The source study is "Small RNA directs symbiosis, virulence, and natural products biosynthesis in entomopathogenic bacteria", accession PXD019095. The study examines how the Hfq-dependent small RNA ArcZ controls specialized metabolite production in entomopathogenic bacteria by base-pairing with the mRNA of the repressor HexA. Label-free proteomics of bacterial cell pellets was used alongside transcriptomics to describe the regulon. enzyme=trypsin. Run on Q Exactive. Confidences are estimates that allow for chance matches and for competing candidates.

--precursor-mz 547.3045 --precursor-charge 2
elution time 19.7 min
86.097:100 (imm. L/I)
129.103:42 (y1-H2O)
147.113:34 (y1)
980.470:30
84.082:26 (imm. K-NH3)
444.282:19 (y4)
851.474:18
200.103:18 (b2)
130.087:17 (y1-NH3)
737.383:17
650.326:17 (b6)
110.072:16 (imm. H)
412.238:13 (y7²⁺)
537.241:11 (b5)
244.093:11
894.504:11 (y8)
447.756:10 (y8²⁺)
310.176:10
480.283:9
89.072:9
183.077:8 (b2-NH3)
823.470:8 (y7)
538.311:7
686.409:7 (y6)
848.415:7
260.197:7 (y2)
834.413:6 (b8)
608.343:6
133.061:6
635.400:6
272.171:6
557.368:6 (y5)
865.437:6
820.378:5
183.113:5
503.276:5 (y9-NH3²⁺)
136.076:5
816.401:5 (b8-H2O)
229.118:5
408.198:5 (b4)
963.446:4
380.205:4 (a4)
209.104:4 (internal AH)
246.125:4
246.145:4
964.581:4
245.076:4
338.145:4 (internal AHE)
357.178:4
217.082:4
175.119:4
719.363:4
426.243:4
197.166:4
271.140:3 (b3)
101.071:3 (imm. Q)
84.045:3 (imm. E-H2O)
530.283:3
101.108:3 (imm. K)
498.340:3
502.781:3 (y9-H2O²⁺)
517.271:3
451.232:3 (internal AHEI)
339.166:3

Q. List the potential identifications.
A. AQAHEIPSLK
Confidence in the match: confident, 99%